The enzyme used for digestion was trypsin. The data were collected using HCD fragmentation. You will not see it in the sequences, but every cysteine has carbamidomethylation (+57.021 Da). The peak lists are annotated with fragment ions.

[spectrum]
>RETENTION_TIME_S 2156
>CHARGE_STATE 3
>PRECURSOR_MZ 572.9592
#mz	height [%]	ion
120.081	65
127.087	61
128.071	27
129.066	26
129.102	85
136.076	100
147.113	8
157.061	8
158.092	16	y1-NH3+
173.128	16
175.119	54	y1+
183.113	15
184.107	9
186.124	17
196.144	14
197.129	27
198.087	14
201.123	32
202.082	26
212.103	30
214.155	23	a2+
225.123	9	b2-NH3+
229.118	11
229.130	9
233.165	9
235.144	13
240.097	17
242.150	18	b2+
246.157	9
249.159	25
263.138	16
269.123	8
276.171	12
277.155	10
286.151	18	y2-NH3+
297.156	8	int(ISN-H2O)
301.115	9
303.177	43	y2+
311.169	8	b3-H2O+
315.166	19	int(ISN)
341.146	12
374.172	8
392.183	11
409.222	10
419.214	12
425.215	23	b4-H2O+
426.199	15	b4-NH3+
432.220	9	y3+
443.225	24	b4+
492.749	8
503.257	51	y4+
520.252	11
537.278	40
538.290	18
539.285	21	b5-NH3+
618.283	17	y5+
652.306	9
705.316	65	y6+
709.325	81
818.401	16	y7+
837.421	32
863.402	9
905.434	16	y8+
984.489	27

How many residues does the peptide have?
It has 15 residues.

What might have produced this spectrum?
QISNLQQSISDAEQR (prob. 0.90)

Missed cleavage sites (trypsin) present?
None present.

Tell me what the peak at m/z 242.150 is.
The signal at m/z 242.150 corresponds to b2+, namely the first 2 residues (QI), charge 1+.

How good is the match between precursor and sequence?
The m/z calculates to 572.9552, so the error is +6.9 ppm.

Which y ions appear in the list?
y1, y2, y3, y4, y5, y6, y7 and y8.